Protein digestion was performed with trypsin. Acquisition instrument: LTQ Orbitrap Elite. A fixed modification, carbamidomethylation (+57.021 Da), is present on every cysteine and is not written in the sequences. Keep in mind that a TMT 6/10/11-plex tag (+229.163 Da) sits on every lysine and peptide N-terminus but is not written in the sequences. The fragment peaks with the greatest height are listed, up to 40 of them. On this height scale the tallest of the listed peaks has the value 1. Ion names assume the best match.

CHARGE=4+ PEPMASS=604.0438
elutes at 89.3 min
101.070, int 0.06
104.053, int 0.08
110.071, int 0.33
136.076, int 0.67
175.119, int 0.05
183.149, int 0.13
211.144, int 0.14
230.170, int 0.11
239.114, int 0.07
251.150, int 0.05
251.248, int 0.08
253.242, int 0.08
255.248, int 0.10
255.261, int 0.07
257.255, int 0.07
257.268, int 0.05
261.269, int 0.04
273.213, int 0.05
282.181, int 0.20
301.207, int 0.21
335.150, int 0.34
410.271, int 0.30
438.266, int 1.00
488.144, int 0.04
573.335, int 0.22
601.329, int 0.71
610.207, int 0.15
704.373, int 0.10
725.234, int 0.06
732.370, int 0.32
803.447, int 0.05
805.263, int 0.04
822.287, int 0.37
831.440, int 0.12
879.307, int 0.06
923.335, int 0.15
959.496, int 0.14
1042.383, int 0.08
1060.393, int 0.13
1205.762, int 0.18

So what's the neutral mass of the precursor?
First m/z − 1.00728, then × 4: 2412.146 Da.

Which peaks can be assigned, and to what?
y1 at 175.12 | y2 at 335.15 | y4 at 610.21 | y5 at 725.23 | y6 at 822.29 | y7 at 923.34 | y8 at 1060.39 | b1 at 301.21 | b2 at 438.27 | b3 at 601.33 | b4 at 732.37 | b5 at 831.44 | b6 at 959.50 | y6-NH3 at 805.26 | y8-H2O at 1042.38 | a1 at 273.21 | a2 at 410.27 | a3 at 573.34 | a4 at 704.37 | a5 at 803.45 | PL-CO internal at 183.15 | PL internal at 211.14 | HT internal at 239.11 | LH internal at 251.15 | PLA internal at 282.18 | PDCD internal at 488.14 | Q immonium at 101.07 | M immonium at 104.05 | H immonium at 110.07 | Y immonium at 136.08 | intact tag at 230.17

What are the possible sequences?
AHYMVQPLALHTPDCDCR, 99%

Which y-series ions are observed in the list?
y1, y2, y4, y5, y6, y7 and y8.